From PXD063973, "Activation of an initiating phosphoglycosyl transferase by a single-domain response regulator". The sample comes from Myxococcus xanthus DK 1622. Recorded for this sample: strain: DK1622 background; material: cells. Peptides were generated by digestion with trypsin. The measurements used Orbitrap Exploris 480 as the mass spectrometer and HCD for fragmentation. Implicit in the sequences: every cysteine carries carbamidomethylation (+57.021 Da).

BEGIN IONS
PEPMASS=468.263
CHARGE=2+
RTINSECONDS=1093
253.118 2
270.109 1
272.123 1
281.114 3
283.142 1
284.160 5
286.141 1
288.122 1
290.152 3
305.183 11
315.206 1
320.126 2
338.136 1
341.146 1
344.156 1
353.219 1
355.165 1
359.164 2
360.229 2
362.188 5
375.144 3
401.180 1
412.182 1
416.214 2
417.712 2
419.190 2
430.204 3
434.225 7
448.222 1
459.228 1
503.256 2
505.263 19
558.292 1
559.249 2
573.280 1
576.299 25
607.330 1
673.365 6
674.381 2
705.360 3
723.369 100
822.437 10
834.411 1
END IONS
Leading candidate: LVFAAESAK 0.99
PTMs: none
Elemental formula: C43H70N10O13
Monoisotopic mass: 934.5124 Da
Matched intensity: 78%
Cleavages seen: 6 of 8
Species: Myxococcus xanthus
Assignments: 272.123 is int(AAE) | 290.152 is int(FAA) | 305.183 is y3 | 360.229 is b3 | 362.188 is y7^2 | 416.214 is y4-18 | 419.190 is int(FAAE) | 434.225 is y4 | 505.263 is y5 | 558.292 is y6-18 | 576.299 is y6 | 705.360 is y7-18 | 723.369 is y7 | 822.437 is y8